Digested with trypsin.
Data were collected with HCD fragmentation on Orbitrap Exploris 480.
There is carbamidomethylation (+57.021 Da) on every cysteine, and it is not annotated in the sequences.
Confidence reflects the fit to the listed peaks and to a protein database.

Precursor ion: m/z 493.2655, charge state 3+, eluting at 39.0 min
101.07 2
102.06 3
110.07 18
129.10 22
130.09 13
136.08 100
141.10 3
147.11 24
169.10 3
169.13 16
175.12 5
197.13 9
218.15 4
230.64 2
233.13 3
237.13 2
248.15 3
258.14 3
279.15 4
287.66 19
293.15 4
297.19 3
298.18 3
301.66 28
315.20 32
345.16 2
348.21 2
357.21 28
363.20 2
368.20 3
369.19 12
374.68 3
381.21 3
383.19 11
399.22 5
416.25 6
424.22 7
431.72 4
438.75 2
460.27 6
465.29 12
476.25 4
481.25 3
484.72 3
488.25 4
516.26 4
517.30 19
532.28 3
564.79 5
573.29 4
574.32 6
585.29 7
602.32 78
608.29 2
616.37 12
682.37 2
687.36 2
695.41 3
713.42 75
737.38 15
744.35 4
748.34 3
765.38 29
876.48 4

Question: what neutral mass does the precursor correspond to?
First m/z − 1.00728, then × 3: 1476.775 Da.

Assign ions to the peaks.
110.07 imm. H; 129.10 y1-H2O; 130.09 y1-NH3; 136.08 imm. Y; 141.10 int. PA-CO; 147.11 y1; 169.10 int. PA; 169.13 int. PV-CO; 197.13 int. PV; 218.15 y2; 293.15 b5-NH3++; 297.19 y3-H2O; 298.18 y3-NH3; 301.66 b5++; 315.20 y3; 348.21 y7-H2O++; 357.21 y7++; 368.20 b3; 374.68 b6-NH3++; 383.19 b6++; 399.22 y4-NH3; 416.25 y4; 431.72 b7++; 438.75 y8++; 481.25 b8++; 517.30 y5; 573.29 b10-H2O++; 574.32 a5; 585.29 b5-NH3; 602.32 b5; 616.37 y6; 682.37 y12++; 695.41 y7-H2O; 713.42 y7; 737.38 a6; 748.34 b6-NH3; 765.38 b6; 876.48 y8

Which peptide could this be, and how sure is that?
1) NPRPHYPVTTPAK - very likely